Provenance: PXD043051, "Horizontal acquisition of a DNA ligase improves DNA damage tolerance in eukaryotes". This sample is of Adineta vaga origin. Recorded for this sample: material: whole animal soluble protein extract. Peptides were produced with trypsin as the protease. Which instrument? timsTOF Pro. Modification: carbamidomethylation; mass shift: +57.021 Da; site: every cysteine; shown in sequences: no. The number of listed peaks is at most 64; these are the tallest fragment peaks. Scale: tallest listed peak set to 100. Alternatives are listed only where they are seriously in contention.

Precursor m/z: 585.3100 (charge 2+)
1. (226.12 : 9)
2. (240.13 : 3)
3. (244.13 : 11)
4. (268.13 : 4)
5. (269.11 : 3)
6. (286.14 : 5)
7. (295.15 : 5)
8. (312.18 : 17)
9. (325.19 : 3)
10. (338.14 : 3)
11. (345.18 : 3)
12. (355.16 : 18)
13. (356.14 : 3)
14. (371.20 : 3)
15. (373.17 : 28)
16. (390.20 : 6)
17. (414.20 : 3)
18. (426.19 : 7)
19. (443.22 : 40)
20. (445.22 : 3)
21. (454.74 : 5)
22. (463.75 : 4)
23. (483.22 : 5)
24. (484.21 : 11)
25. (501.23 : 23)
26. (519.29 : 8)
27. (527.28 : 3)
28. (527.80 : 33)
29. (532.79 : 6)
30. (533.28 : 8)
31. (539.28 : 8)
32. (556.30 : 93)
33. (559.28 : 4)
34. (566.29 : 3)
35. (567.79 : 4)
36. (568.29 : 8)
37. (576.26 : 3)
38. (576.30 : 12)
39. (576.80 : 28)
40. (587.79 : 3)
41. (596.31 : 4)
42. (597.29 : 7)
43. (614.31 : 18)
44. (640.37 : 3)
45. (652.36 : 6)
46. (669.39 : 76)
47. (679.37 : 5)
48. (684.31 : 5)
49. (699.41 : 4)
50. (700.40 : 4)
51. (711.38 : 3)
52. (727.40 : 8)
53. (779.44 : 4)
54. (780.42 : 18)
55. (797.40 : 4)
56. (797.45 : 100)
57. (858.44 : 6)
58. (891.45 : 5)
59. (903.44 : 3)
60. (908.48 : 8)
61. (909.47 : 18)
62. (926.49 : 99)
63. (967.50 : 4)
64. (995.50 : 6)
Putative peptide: DKEQILMHR
ID confidence: secure
Close rivals: -
Formula: C49H84N16O15S; Theoretical neutral mass: 1168.6023 Da; Precursor error: +2.7 ppm; Explained intensity: 88%; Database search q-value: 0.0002; Observed mass: 1168.605 Da; Specificity: one end was not made by the enzyme; Stretches of unproven order: none
Identified fragments: y6 = 797.45, y7 = 926.49, y4 = 556.30, y5 = 669.39, y3 = 443.22, y8++ = 527.80, p-NH3++ = 576.80, b3 = 373.17, b4 = 501.23, y6-NH3 = 780.42, y7-NH3 = 909.47, b3-H2O = 355.16, b5 = 614.31, y2 = 312.18, p-H2O++ = 576.30, b2 = 244.13, b4-NH3 = 484.21, b2-H2O = 226.12, b6 = 727.40, y7-H2O = 908.48, y4-NH3 = 539.28, y8-NH3++ = 519.29, y3-NH3 = 426.19, b5-NH3 = 597.29, b8 = 995.50, y5-NH3 = 652.36, b7 = 858.44, y2-NH3 = 295.15, b4-H2O = 483.22, y7-H2O++ = 454.74, y7++ = 463.75, a6 = 699.41, a8 = 967.50, b5-H2O = 596.31, MH internal = 269.11, EQI internal = 371.20, b3-NH3 = 356.14, a3 = 345.18